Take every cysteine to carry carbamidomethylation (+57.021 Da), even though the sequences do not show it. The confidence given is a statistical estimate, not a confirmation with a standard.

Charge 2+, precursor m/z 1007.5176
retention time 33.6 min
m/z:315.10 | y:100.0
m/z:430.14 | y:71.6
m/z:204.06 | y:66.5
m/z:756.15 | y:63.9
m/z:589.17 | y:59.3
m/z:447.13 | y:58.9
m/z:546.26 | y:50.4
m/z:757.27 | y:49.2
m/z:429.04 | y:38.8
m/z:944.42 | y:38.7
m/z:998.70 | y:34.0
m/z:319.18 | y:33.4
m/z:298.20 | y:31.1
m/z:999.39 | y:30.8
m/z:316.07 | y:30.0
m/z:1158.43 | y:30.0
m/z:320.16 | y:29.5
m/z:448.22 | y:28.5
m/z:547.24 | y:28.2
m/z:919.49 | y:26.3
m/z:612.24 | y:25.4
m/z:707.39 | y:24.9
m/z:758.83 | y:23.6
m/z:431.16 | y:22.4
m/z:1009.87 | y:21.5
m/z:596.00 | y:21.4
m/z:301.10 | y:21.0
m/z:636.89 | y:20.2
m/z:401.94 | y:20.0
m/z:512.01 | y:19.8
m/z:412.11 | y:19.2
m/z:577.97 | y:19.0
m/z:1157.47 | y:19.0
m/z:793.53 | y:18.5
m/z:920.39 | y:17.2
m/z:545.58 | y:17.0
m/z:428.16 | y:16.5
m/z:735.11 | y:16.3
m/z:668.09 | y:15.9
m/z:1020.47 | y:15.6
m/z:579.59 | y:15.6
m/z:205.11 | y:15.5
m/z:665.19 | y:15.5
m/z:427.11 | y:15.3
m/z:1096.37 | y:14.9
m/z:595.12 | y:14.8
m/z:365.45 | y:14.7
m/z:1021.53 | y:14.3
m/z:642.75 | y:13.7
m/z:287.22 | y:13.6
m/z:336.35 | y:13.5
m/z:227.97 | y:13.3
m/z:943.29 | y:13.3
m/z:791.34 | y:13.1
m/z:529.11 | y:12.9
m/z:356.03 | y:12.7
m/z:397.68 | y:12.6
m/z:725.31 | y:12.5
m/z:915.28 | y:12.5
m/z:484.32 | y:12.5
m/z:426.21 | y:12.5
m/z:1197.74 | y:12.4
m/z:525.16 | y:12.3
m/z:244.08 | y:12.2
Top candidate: GQEITTINHTYPIVQDGK 99%
Elemental formula: C88H140N24O30 | Monoisotopic mass: 2013.0167 Da | Explained intensity: 38% | Bond coverage: 9 of 17 | From protein: Transcriptional activator RocR (rocR, P38022) | Species: Bacillus subtilis | Observed mass: 2013.021 Da | Order not shown by the fragments: G1-E3, T5-N8, Y11-I13, G17-K18
Ion assignments:
mz,ion
315.10,b3
430.14,y4-NH3
204.06,y2
447.13,y4
546.26,y5
998.70,prec-H2O^2+
319.18,y3
999.39,prec-NH3^2+
919.49,y8
612.24,b6-H2O
431.16,y4-NH3 M+1
301.10,y3-H2O
1157.47,y10
920.39,y8 M+1
428.16,b4
1020.47,y9
725.31,b7-H2O

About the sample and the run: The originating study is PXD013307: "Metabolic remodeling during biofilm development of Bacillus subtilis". Taxon: Bacillus subtilis subsp. subtilis NCIB 3610 = ATCC 6051 = DSM 10. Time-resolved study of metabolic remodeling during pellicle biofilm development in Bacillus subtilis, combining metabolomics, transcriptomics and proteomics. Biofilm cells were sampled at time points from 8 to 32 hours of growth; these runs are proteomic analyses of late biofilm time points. Sample details: strain: NCIB 3610; material: pellicle biofilm cells; time: 28 h. Digestion was done with trypsin. MS2 fragmentation method: HCD. Fragment m/z values are accurate only to about 0.5.